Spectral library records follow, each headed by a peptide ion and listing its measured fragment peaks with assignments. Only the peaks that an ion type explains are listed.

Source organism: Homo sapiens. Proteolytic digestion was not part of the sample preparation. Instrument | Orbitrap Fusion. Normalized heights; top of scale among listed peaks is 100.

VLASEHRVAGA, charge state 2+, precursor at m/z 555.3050
110.071	1	immonium H
147.076	1	y2
157.133	1	LA-CO internal
185.128	1	LA internal
185.165	21	a2
213.159	12	b2
284.197	1	b3
473.283	5	y5
496.768	1	y10-H2O^2
610.341	29	y6
721.371	2	y7-H2O
739.383	10	y7
793.430	4	b7
808.406	4	y8-H2O
809.395	1	y8-NH3
826.415	48	y8
879.442	6	y9-H2O
880.431	3	y9-NH3
897.452	100	y9
1010.534	22	y10
1109.604	5	precursor
Conf.: very strong

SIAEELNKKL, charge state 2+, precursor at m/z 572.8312
132.102	2	y1
173.092	4	AE-CO internal
173.128	92	a2
185.128	1	IA internal
201.087	11	AE internal
201.123	26	b2
243.145	9	NK internal
243.169	1	y2-NH3
257.197	15	KK internal
259.092	1	EE internal
260.196	7	y2
272.160	6	b3
330.129	8	AEE internal
356.229	2	LNK internal
357.178	2	ELN internal
371.239	2	NKK internal
388.291	5	y3
401.203	2	b4
428.250	2	y7-H2O^2
437.255	1	y7^2
443.213	4	IAEE internal
484.324	3	y4-H2O
485.270	1	ELNK internal
485.309	3	y4-NH3
502.334	7	y4
512.235	2	b5-H2O
530.246	2	b5
598.392	1	y5-NH3
615.418	7	y5
726.452	2	y6-H2O
727.441	2	y6-NH3
744.459	16	y6
855.490	4	y7-H2O
873.504	17	y7
944.539	100	y8
1057.625	4	y9
1144.653	12	precursor
Conf.: very strong

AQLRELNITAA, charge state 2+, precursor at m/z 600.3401
145.097	5	TA-CO internal
161.092	10	y2
173.092	8	TA internal
183.076	2	b2-NH3
197.128	2	IT-H2O internal
200.103	5	b2
200.139	1	LN-CO internal
215.139	1	IT internal
228.135	2	LN internal
262.140	2	y3
404.719	2	b7-NH3^2
413.233	4	b7^2
511.785	4	b9-NH3^2
520.296	2	b9^2
598.327	2	b5
683.419	4	a6
711.414	13	b6
797.459	4	a7
825.456	100	b7
910.545	48	a8
938.538	25	b8
1000.575	3	y9
1011.592	13	a9
1021.577	12	b9-H2O
1039.588	13	b9
Conf.: very strong

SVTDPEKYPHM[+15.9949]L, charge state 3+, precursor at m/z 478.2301
159.112	100	a2
187.108	15	b2
199.107	16	PE-CO internal
217.082	7	TD internal
227.103	10	PE internal
235.119	15	PH internal
279.137	11	y2
416.197	13	y3
449.250	20	y4-CH4SO
483.757	22	y8-CH4SO^2
513.250	27	y4
515.755	15	y8^2
740.410	18	y6-CH4SO
804.404	10	y6
1030.500	16	y8
Conf.: very strong